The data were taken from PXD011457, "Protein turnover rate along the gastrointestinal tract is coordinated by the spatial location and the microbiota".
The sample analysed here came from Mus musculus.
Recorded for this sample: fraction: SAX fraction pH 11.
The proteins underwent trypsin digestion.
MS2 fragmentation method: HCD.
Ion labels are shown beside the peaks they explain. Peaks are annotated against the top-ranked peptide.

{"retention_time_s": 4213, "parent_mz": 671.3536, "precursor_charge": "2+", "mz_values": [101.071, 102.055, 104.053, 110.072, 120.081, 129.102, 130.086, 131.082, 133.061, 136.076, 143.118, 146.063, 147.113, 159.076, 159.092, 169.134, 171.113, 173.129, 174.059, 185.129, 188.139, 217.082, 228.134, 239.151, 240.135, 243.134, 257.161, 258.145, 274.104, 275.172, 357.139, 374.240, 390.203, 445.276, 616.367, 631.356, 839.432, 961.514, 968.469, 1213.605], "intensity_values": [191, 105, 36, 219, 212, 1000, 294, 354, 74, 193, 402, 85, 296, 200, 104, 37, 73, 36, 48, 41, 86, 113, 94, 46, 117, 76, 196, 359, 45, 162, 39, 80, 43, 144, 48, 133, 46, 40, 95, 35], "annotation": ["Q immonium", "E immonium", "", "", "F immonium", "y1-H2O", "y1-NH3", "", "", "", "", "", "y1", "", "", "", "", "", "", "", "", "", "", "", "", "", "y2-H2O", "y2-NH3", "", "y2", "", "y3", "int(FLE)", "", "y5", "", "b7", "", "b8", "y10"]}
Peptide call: KTDSFFLEVQK
Certainty: near certain, 99%
Competing matches: -
Modifications: none | Chemical formula: C62H96N14O19 | Theoretical neutral mass: 1340.6976 Da | Mass error: -3.7 ppm | Intensity explained: 53% | Protein match: Zinc finger ZZ-type and EF-hand domain-containing protein 1 (Zzef1, Q5SSH7) | Protein positions: 2454-2464 | Taxon: Mus musculus